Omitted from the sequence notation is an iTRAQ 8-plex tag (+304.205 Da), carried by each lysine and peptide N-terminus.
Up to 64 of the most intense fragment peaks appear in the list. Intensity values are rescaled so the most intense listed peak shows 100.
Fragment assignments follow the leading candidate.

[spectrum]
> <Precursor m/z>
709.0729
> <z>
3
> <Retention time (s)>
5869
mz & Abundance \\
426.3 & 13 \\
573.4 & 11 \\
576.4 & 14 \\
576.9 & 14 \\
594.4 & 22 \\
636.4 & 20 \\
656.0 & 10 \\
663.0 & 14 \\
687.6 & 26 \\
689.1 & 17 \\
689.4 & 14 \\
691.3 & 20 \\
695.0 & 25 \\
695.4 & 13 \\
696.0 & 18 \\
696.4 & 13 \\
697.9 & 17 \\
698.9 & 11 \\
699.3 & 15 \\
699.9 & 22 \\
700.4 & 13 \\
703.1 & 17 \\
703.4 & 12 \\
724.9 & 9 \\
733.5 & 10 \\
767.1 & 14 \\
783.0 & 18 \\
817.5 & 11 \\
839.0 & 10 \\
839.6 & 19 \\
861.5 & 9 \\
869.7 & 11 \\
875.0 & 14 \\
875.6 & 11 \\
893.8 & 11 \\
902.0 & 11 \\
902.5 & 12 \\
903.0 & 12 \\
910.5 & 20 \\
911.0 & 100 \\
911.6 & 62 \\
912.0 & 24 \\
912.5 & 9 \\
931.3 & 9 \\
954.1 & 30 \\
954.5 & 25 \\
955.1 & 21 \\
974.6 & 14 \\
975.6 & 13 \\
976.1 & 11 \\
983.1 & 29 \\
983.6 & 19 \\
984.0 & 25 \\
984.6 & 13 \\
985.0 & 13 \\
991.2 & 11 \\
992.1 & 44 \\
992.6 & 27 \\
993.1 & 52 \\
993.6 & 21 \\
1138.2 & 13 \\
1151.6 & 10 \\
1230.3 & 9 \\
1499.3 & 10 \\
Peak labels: 911.0 = b(11)++ | 695.0 = y(12)++ | 839.6 = b(9)++ | 783.0 = b(8)++ | 703.1 = precursor-H2O+++ | 576.4 = b(4)++ | 875.0 = b(10)++ | 974.6 = y(9) | 976.1 = b(12)++ | 733.5 = b(7)++ | 1151.6 = b(4) | 861.5 = y(8)
Top hit: KREELSNVLAAMR - fairly confident, 90%
Monoisotopic mass: 2124.2299 Da; Precursor mass error: -15.5 ppm; Intensity explained: 22%; Precursor neutral mass: 2124.197 Da; Residues the ladder does not order: R2-E4, S6-N7

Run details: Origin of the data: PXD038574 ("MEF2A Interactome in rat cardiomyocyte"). The origin of the sample is Rattus norvegicus. Conditions of this sample: strain: Sprague Dawley; material: primary neonatal cardiomyocytes; treatment: anti-Flag immunoprecipitation; medium: DMEM/F12 with 10% fetal bovine serum; mixed conditions: 3 Flag-MEF2A transfected and 3 non-transfected control IPs. For digestion, trypsin was used. Instrument: Orbitrap Fusion (fragmentation by CID). Fragments were measured at unit resolution, so match them within 0.5 m/z.